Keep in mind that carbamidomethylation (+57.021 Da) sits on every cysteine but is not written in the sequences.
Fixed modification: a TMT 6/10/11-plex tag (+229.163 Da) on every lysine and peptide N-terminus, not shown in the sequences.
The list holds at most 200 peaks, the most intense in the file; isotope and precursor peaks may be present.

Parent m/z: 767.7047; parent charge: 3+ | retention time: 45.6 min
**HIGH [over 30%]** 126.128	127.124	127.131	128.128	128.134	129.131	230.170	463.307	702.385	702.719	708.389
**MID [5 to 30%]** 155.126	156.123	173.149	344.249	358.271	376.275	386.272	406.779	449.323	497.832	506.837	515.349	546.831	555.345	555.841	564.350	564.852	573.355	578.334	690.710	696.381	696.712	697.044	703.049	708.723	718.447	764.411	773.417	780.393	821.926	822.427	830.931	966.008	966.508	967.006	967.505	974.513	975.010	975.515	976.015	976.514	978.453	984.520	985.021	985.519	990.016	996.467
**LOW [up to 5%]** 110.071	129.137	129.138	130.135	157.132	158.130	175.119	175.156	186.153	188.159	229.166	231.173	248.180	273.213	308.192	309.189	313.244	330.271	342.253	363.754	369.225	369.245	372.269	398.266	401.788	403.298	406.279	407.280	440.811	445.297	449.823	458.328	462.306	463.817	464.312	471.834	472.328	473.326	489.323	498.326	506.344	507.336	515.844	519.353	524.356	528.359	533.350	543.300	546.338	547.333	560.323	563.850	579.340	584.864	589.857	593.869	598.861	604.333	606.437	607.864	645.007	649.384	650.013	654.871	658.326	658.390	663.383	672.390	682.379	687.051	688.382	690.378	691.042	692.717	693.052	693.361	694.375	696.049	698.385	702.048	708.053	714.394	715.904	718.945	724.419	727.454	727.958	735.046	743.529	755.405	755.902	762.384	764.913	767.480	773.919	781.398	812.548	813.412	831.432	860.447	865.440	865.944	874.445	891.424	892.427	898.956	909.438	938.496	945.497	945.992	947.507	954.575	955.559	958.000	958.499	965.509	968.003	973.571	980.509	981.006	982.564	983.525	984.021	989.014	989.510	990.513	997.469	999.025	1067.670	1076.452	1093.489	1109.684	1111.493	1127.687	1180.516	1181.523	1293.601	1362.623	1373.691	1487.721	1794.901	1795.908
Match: RKS[Phospho]LSDS[Phospho]ESDDSK
Confidence: 80%
Runners-up: RKS[Phospho]LS[Phospho]DSESDDSK (10%)
Same sequence; the site is what is uncertain.
Precursor neutral mass: 2300.092 Da
Fragment annotation (best match): 126.128 reporter ion; 127.124 reporter ion; 127.131 reporter ion; 128.128 reporter ion; 128.134 reporter ion; 129.131 reporter ion; 129.137 reporter ion; 129.138 reporter ion; 130.135 reporter ion; 230.170 tag ion; 231.173 tag ion iso1; 363.754 b2-NH3²⁺; 372.269 b2²⁺; 376.275 y1; 386.272 b1; 406.779 b3-H3PO4²⁺; 407.280 b3-H3PO4²⁺ iso1; 445.297 y2-H2O; 463.307 y2; 464.312 y2 iso1; 506.837 b5-H3PO4²⁺; 507.336 b5-H3PO4²⁺ iso1; 560.323 y3-H2O; 564.350 b6-H3PO4²⁺; 564.852 b6-H3PO4²⁺ iso1; 578.334 y3; 579.340 y3 iso1; 604.333 b6-H2O²⁺; 693.361 y4; 735.046 parent-H3PO4³⁺; 743.529 b2; 762.384 y5-H2O; 780.393 y5; 781.398 y5 iso1; 812.548 b3-H3PO4; 891.424 y6-H2O; 892.427 y6-H2O iso1; 909.438 y6; 978.453 y7-H3PO4; 1093.489 y8-H3PO4; 1127.687 b6-H3PO4; 1180.516 y9-H3PO4; 1181.523 y9-H3PO4 iso1; 1293.601 y10-H3PO4

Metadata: The sample under study is from Homo sapiens. Recorded for this sample: material: biliary tract cancer cells; strain: KKU-100; time: 15 min; extract: Fe(III)-IMAC phosphopeptide enrichment. The proteins underwent trypsin digestion. The mass spectrometer used for acquisition was Q Exactive.